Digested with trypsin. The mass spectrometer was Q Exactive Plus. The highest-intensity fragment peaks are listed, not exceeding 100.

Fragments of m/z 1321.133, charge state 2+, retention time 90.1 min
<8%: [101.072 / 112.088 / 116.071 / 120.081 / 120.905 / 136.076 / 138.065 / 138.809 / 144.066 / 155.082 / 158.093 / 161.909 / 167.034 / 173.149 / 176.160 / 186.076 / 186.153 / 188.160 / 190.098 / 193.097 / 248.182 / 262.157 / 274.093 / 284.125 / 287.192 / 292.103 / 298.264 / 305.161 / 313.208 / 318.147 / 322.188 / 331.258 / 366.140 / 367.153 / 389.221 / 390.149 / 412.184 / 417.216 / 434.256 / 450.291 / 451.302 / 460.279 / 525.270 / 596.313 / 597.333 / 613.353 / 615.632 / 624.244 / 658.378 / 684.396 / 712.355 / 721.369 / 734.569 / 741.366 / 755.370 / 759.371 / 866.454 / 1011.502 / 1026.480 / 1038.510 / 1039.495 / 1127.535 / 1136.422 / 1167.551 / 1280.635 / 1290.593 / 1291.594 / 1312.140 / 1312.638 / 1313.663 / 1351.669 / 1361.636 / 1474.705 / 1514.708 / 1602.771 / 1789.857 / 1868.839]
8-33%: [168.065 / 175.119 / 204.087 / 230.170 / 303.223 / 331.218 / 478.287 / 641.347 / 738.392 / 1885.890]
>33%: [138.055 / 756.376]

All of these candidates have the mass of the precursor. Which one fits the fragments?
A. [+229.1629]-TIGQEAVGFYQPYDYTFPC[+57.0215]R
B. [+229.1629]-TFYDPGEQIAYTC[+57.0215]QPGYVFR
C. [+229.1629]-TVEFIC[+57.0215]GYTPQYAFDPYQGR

The answer is B. Matched b and y ions per candidate: 2 for A, 19 for B and 2 for C.

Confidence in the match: firm
Labelled peaks: y1 at 175.119; y2 at 322.188; y6 at 738.392; y7 at 866.454; y8 at 1026.480; y9 at 1127.535; y10 at 1290.593; y11 at 1361.636; y12 at 1474.705; y13 at 1602.771; y16 at 1885.890; b1 at 331.218; b2 at 478.287; b3 at 641.347; b4 at 756.376; b7 at 1039.495; b8 at 1167.551; b9 at 1280.635; b10 at 1351.669; y1-NH3 at 158.093; y2-NH3 at 305.161; y6-NH3 at 721.369; b2-H2O at 460.279; a1 at 303.223; a2 at 450.291; a3 at 613.353; a7 at 1011.502; precursor-H2O²⁺ at 1312.140; internal PG at 155.082; internal PGE at 284.125; internal PGY at 318.147; internal PGEQ at 412.184; internal PGYV at 417.216; internal PGEQI at 525.270; imm(Q) at 101.072; imm(R-NH3) at 112.088; imm(F) at 120.081; imm(Y) at 136.076; intact tag at 230.170; y10 isotope at 1291.594